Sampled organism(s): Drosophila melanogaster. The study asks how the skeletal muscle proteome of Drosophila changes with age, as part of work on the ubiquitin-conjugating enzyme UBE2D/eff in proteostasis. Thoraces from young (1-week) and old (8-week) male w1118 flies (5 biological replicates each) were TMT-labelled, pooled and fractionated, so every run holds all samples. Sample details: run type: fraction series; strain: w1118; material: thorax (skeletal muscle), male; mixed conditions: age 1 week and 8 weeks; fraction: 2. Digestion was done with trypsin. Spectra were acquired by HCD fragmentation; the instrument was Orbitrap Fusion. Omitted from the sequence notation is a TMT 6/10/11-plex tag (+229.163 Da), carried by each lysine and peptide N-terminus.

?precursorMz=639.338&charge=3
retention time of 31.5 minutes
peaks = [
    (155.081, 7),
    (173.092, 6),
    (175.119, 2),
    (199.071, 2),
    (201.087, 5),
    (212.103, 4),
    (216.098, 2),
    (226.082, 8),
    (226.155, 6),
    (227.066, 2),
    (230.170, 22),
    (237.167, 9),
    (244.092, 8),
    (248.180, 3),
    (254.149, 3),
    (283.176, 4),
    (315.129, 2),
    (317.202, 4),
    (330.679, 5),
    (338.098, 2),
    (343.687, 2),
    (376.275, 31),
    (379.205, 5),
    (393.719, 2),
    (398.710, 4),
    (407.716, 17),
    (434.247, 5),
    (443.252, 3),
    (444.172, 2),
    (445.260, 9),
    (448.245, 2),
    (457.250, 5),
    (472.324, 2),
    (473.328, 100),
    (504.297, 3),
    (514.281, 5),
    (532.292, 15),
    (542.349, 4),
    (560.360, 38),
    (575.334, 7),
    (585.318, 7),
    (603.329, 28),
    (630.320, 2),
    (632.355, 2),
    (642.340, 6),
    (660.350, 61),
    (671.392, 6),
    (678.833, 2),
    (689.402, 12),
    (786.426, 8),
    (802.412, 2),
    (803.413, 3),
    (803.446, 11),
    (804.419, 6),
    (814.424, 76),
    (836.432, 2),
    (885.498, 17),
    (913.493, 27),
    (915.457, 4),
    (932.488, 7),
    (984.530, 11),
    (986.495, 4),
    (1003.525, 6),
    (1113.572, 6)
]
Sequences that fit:
1) SQSAGPGVAENESPK (90%)
Modified residues: only the fixed ones | Formula: C75[13C]8H136N20[15N]2O29 | Share of listed intensity explained: 87% | Backbone bonds with an ion: 13 of 14 | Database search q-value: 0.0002 | Protein match: Nuclear protein MDM1 (Dmel\CG17816, A8JQV3) | Protein positions: 522-536
Peak labels:
m/z 155.081: int GP
m/z 173.092: int AE-CO
m/z 201.087: int AE
m/z 212.103: int GPG
m/z 216.098: int QS
m/z 226.082: int EN-H2O
m/z 230.170: whole tag
m/z 237.167: y2(2+)
m/z 244.092: int EN
m/z 254.149: int PGV
m/z 315.129: int AEN
m/z 317.202: b1
m/z 376.275: y1
m/z 444.172: int AENE
m/z 445.260: b2
m/z 473.328: y2
m/z 504.297: a3
m/z 514.281: b3-H2O
m/z 532.292: b3
m/z 542.349: y3-H2O
m/z 560.360: y3
m/z 575.334: a4
m/z 585.318: b4-H2O
m/z 603.329: b4
m/z 632.355: a5
m/z 642.340: b5-H2O
m/z 660.350: b5
m/z 671.392: y4-H2O
m/z 689.402: y4
m/z 786.426: a7
m/z 803.446: y5
m/z 814.424: b7
m/z 885.498: a8
m/z 913.493: b8
m/z 915.457: y6-NH3
m/z 932.488: y6
m/z 984.530: b9
m/z 986.495: y7-NH3
m/z 1003.525: y7
m/z 1113.572: b10